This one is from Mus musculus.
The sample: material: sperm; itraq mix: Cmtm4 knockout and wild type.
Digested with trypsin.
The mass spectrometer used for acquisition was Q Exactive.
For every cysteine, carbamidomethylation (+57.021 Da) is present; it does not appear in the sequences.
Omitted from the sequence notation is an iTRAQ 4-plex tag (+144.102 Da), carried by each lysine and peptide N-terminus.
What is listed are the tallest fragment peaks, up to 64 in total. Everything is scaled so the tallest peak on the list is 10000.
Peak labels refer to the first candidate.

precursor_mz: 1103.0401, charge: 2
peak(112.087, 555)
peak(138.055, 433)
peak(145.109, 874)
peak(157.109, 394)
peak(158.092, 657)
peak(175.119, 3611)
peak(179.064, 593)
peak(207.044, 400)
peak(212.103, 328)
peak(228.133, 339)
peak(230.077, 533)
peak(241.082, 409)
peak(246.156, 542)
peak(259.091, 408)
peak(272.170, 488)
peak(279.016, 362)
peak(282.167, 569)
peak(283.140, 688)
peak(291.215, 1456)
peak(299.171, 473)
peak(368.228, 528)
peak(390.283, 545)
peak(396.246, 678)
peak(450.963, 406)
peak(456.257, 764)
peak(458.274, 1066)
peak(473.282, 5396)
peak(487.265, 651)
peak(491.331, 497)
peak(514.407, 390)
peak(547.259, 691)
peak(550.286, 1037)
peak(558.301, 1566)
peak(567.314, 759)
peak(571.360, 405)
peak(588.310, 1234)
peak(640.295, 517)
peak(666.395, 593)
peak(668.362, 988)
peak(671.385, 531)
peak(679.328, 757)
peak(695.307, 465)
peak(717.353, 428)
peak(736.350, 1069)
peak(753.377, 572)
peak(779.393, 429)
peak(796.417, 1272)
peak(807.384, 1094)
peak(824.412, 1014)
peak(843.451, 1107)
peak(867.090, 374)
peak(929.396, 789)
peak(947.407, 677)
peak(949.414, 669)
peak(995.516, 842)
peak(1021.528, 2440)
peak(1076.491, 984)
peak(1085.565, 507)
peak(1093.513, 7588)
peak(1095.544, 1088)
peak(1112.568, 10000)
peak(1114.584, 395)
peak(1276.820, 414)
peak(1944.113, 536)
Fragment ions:
112.087 → Imm-R-NH3
145.109 → cleaved tag
157.109 → y1-H2O
158.092 → y1-NH3
175.119 → y1
228.133 → int(NL)
230.077 → int(DN)
241.082 → int(EE-H2O)
246.156 → y2
259.091 → int(EE)
282.167 → b1
283.140 → int(GAPG)
299.171 → int(NLA)
456.257 → y4-NH3
473.282 → y4
550.286 → b3-NH3
567.314 → b3
588.310 → y5
679.328 → b4-NH3
717.353 → y6
736.350 → b5-NH3
753.377 → b5
796.417 → a6
807.384 → b6-NH3
824.412 → b6
1076.491 → b9-NH3
1093.513 → b9
1095.544 → y11-NH3
1112.568 → y11
Top hit: HREEGAPGDPGAGLEDNLAR
Probability: 0.99
Other candidates: none
Modified residues: only the fixed ones | Calculated mass: 2204.0692 Da | Share of listed intensity explained: 66% | Cleavages seen: 10 of 19 | Precursor neutral mass: 2204.066 Da